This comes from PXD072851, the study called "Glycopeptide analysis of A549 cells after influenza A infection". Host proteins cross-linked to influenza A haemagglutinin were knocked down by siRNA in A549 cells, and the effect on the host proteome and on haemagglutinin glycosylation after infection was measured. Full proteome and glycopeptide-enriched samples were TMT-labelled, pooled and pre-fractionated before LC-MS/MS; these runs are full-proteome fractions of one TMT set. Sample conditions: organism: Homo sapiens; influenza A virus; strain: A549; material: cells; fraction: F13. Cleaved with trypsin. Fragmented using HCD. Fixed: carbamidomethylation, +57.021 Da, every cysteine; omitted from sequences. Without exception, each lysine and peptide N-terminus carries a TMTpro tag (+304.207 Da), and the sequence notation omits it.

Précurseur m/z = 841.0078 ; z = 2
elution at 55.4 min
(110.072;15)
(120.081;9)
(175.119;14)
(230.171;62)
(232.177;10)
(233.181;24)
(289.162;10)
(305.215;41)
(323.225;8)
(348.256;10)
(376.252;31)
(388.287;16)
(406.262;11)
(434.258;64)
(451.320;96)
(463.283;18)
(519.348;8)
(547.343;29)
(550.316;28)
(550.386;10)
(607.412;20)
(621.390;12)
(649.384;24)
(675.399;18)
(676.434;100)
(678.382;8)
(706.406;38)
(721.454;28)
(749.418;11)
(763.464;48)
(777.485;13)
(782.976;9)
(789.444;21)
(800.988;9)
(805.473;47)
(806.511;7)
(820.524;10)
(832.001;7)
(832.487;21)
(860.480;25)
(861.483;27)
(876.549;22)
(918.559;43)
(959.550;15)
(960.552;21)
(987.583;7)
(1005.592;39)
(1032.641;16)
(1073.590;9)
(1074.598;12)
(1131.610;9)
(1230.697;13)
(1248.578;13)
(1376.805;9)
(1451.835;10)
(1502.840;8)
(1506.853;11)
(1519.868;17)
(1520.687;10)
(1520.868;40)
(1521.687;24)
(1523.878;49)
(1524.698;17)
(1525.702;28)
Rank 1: ASSVGVLSPQK
Match probability: 0.90
PTMs: only the fixed ones; Elemental formula: C62[13C]14H131N15[15N]4O22; Precursor mass error: -3.4 ppm; Protein's organism: Homo sapiens; Measured neutral mass: 1680.001 Da; Residues whose order the peaks leave open: P9-Q10
Matched peaks:
(110.072;15) unknown
(120.081;9) unknown
(175.119;14) unknown
(230.171;62) unknown
(232.177;10) unknown
(233.181;24) unknown
(289.162;10) unknown
(305.215;41) tag ion
(323.225;8) unknown
(348.256;10) a1
(376.252;31) b1
(388.287;16) unknown
(406.262;11) unknown
(434.258;64) unknown
(451.320;96) y1
(463.283;18) b2
(519.348;8) unknown
(547.343;29) unknown
(550.316;28) b3
(550.386;10) unknown
(607.412;20) unknown
(621.390;12) a4
(649.384;24) b4
(675.399;18) unknown
(676.434;100) y3
(678.382;8) unknown
(706.406;38) b5
(721.454;28) unknown
(749.418;11) unknown
(763.464;48) y4
(777.485;13) a6
(782.976;9) unknown
(789.444;21) unknown
(800.988;9) unknown
(805.473;47) b6
(806.511;7) unknown
(820.524;10) unknown
(832.001;7) prec-H2O^2
(832.487;21) unknown
(860.480;25) unknown
(861.483;27) unknown
(876.549;22) y5
(918.559;43) b7
(959.550;15) unknown
(960.552;21) unknown
(987.583;7) b8-H2O
(1005.592;39) b8
(1032.641;16) y7
(1073.590;9) unknown
(1074.598;12) unknown
(1131.610;9) unknown
(1230.697;13) b10
(1248.578;13) unknown
(1376.805;9) unknown
(1451.835;10) unknown
(1502.840;8) unknown
(1506.853;11) unknown
(1519.868;17) unknown
(1520.687;10) unknown
(1520.868;40) unknown
(1521.687;24) unknown
(1523.878;49) unknown
(1524.698;17) unknown
(1525.702;28) unknown
Looks chimeric with: EIQNAVNGVK (2+), giving b2 = 547.343; y2 = 550.386; y3 = 607.412; b3 = 675.399; y4 = 721.454; b4 = 789.444; y5 = 820.524; b5 = 860.480; b6 = 959.550; b7 = 1073.590